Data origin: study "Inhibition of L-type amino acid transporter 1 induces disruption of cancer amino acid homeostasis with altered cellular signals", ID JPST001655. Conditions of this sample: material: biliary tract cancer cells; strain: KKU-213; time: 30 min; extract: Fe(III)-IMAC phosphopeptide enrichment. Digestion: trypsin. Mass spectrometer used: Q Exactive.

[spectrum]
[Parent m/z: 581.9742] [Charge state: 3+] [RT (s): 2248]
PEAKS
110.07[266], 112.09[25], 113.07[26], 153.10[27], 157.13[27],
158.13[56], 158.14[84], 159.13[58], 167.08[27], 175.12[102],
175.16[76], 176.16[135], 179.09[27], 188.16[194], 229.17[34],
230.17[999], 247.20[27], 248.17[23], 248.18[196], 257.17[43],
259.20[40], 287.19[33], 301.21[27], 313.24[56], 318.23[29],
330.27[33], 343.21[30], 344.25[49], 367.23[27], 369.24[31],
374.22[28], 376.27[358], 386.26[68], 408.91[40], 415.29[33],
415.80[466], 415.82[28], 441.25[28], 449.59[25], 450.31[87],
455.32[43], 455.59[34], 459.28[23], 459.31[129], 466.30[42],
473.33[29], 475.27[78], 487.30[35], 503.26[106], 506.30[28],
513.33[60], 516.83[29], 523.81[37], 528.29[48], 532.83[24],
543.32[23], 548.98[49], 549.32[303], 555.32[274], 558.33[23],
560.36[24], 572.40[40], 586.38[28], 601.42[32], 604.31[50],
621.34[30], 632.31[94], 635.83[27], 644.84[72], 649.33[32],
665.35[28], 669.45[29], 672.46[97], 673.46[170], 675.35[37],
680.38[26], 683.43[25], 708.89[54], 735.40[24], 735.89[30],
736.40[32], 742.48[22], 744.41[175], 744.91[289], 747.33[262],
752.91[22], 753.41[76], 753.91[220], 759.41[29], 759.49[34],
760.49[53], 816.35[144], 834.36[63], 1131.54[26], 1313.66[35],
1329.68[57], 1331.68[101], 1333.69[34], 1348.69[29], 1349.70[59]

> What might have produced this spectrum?
(+229.16)-GSEEDS(+79.97)PK(+229.16)K(+229.16)
ID confidence: firm

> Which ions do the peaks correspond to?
{"intact tag": 230.17, "a1": 259.20, "b1": 287.19, "b2": 374.22, "y1": 376.27, "y3²⁺": 415.80, "y4-H3PO4²⁺": 450.31, "a3": 475.27, "b3": 503.26, "p-H3PO4³⁺": 549.32, "a4": 604.31, "b4": 632.31, "b8-H3PO4²⁺": 635.83, "y8-H3PO4²⁺": 680.38, "b5": 747.33, "b6-H3PO4": 816.35}

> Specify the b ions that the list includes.
b1, b2, b3, b4 and b5.

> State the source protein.
17S U2 SnRNP complex component HTATSF1 (HTATSF1, O43719), residues 493 to 501.

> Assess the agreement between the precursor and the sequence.
Error -3.0 ppm vs. calculated m/z 581.9760.